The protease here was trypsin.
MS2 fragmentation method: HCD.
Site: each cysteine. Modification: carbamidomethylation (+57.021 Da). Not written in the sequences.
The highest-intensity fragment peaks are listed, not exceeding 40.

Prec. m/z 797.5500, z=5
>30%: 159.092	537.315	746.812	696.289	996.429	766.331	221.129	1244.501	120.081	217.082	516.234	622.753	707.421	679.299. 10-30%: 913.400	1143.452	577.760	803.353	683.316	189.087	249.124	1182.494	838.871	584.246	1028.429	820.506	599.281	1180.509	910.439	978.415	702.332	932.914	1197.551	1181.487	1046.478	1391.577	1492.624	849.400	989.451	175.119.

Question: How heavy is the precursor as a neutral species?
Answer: Subtract 1.00728 from the m/z and multiply the result by 5: 3982.714 Da.

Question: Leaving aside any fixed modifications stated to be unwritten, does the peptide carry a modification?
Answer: Yes. To report: oxidation on M33.

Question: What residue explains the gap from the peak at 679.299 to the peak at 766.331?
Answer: The residue mass of serine (S) is 87.032, which matches the gap of 87.032.

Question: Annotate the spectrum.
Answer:
120.081 F immonium
159.092 W immonium
175.119 y1
189.087 a2
217.082 b2
221.129 int(TF-CO)
249.124 int(TF)
516.234 y4
584.246 int(PSFHD)
622.753 y10++
679.299 y5
683.316 int(PSFHDV)
696.289 y11++
702.332 y6-CH4SO
746.812 y12++
766.331 y6
803.353 y13++
838.871 y14++
849.400 y7-CH4SO
913.400 y7
932.914 b17++
978.415 b10-H2O
989.451 b18++
996.429 b10
1028.429 y8
1046.478 b19++
1143.452 y9
1180.509 y10-CH4SO
1244.501 y10
1391.577 y11
1492.624 y12

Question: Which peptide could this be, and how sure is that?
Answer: SETKFDSGSGWPSFHDVINSEAITFTDDFSYGM(+15.99)HR (high)

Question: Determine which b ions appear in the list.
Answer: b2, b10, b17, b18 and b19.

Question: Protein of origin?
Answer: Methionine-R-sulfoxide reductase B3 (MSRB3, Q8IXL7), residues 96 to 130.

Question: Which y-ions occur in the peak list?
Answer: y1, y4, y5, y6, y7, y8, y9, y10, y11, y12, y13 and y14.